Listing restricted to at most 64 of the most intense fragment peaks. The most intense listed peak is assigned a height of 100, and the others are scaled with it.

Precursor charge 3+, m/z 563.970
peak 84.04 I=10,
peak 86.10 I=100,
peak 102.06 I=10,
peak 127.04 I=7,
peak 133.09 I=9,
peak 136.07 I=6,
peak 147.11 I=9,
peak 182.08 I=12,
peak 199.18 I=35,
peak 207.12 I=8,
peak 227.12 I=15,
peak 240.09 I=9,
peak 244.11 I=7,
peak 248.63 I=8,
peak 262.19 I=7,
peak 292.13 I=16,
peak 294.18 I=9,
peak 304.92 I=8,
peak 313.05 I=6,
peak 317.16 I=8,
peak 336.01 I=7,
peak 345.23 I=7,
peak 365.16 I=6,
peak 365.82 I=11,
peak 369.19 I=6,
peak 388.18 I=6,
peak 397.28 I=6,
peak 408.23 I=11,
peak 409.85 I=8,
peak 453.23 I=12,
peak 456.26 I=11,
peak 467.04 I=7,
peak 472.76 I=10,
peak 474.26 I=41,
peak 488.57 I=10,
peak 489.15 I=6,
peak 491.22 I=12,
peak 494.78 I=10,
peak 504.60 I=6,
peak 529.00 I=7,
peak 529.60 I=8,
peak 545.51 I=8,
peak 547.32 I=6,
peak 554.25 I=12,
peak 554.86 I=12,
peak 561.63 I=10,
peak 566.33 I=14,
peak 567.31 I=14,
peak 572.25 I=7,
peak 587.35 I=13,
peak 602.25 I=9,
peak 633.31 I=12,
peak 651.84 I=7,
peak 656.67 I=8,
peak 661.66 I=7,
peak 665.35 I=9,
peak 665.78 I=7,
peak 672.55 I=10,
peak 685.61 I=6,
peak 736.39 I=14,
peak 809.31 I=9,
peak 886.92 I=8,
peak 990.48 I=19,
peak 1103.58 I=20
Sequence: LIYQDLEDLIEAVR, almost certain, 99%
PTMs: none | Chemical formula: C76H124N18O25 | Theoretical neutral mass: 1688.8985 Da | Intensity explained: 42% | Bond coverage: 7 of 13 | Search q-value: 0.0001 | From protein: Amidophosphoribosyltransferase (purF, G4SYJ1) | Protein positions: 433-446 | Measured neutral mass: 1688.888 Da
Peak labels: [(345.23, "y(3) +AVR"), (474.26, "y(4) +E"), (587.35, "y(5) +I"), (294.18, "y(5)++"), (408.23, "y(7)++ +DL"), (472.76, "y(8)++ +E"), (633.31, "b(5)"), (990.48, "b(8) +LED"), (1103.58, "b(9) +L"), (456.26, "y(4)-H2O"), (199.18, "a(2)"), (84.04, "Imm-E-H2O"), (86.10, "Imm-L/I"), (102.06, "Imm-E"), (136.07, "Imm-Y")]

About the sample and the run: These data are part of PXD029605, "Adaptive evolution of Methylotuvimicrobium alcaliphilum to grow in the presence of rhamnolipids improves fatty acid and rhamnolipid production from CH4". The biological material was derived from Methylotuvimicrobium alcaliphilum 20Z. The study asks how a Methylotuvimicrobium alcaliphilum strain adapted by laboratory evolution to tolerate rhamnolipids differs from its parent when grown on methane without rhamnolipids. The wild-type and adapted (DASS) strains were grown in triplicate in Pi medium under methane–air, and cells were harvested at 24 and 48 h for whole-proteome analysis. Proteomic results were combined with metabolite and fatty acid measurements. The sample: material: cells; medium: Pi medium with methane. The peptides come from proteins digested with trypsin. Acquired on 6550 iFunnel Q-TOF LC/MS.